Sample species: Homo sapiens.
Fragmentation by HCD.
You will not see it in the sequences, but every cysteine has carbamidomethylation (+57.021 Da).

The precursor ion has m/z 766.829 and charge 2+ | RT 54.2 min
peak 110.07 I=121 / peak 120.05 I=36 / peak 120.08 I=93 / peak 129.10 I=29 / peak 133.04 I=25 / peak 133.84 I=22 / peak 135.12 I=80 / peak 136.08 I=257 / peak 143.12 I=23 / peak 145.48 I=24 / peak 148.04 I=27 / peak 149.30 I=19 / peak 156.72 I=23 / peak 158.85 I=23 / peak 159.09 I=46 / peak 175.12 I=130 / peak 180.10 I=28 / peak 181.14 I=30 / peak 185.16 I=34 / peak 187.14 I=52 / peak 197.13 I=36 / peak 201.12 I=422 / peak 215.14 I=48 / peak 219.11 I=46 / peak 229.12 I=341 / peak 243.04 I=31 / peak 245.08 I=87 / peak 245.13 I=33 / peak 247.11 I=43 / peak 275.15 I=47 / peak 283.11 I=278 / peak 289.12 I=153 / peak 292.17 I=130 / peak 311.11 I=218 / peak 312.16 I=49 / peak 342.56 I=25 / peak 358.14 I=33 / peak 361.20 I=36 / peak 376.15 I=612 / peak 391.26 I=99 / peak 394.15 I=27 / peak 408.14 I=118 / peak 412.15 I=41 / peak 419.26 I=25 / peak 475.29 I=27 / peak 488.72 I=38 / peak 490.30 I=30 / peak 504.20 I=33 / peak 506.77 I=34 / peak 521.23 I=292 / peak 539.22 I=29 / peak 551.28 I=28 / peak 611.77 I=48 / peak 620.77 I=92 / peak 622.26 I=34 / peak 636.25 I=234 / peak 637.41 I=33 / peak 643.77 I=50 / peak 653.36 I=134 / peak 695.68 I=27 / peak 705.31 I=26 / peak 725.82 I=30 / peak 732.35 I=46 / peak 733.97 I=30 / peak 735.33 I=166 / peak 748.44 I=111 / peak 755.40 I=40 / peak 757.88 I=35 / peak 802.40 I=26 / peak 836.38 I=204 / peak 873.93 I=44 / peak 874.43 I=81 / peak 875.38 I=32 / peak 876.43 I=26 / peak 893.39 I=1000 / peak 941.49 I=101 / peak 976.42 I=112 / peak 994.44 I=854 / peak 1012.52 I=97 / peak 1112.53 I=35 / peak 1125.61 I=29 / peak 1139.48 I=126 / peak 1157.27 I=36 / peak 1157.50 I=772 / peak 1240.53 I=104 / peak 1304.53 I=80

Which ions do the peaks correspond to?
y1 +R 175.12 | y2 +W 361.20 | y3 +C 521.23 | y4 +D 636.25 | y5 +V 735.33 | y6 +T 836.38 | y7 +G 893.39 | y8 +T 994.44 | y9 +Y 1157.50 | y10 +M[Oxidation] 1304.53 | b2 +DI 229.12 | b3 +M[Oxidation] 376.15 | b4 +Y 539.22 | y3-NH3 504.20 | y7-H2O 875.38 | y8-H2O 976.42 | y8-H2O++ 488.72 | y9-H2O 1139.48 | y10-H2O++ 643.77 | b3-CH4SO 312.16 | b3-H2O 358.14 | b5-H2O 622.26 | a2 201.12 | int. M[Oxidation]Y-CO 283.11 | int. M[Oxidation]Y 311.11 | int. M[Oxidation]YT-H2O 394.15 | int. M[Oxidation]YT 412.15 | C(cam) immonium 133.04 | Y immonium 136.08 | W immonium 159.09

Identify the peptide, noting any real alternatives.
{"DIM[Oxidation]YTGTVDCWR": "very high"}

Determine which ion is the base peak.
It is y7 at m/z 893.39: the last 7 residues (GTVDCWR), charge 1+.

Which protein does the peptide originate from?
ADP/ATP translocase 1 (SLC25A4, P12235), residues 248 to 259 (not unique: other genes encoding it, 1).